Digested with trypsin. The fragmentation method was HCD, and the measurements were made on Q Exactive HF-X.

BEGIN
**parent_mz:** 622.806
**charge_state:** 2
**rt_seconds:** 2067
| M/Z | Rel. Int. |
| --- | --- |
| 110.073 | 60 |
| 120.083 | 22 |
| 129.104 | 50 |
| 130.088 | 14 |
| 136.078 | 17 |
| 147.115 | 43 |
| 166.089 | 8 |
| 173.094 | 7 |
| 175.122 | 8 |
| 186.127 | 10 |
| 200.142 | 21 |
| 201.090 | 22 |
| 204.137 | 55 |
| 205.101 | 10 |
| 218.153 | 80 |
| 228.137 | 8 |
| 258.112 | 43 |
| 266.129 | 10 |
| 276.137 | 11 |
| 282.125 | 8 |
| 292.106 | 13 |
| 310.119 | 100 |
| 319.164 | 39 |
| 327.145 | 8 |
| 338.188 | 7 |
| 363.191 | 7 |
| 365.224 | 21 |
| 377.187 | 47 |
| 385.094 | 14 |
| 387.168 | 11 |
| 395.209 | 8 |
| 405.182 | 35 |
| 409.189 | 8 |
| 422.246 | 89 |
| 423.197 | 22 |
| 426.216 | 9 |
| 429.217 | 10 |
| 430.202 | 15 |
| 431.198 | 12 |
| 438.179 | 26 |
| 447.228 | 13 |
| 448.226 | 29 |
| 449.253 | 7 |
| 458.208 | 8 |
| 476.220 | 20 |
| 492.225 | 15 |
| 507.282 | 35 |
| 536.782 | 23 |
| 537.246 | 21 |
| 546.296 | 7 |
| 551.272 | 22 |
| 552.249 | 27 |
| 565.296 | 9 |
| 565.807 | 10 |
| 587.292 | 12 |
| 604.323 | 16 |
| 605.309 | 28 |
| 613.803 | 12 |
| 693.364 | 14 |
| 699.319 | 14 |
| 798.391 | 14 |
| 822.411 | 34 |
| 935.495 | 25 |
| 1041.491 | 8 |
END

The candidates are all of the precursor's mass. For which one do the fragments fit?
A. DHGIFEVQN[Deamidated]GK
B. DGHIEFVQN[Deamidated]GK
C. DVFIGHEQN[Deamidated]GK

Final answer: B, DGHIEFVQN[Deamidated]GK.

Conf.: almost certain
Fragment matches: y1 at 147.12, y2 at 204.14, y3 at 319.16, y4 at 447.23, y5 at 546.30, y6 at 693.36, y7 at 822.41, y8 at 935.50, y9^2 at 536.78, y10^2 at 565.30, b3 at 310.12, b5 at 552.25, b6 at 699.32, b7 at 798.39, y1-18 at 129.10, y1-17 at 130.09, y2-18 at 186.13, y4-18 at 429.22, y4-17 at 430.20, b3-18 at 292.11, a3 at 282.13, prec-18^2 at 613.80, int. VQ-28 at 200.14, int. VQ at 228.14, Imm-H at 110.07, Imm-F at 120.08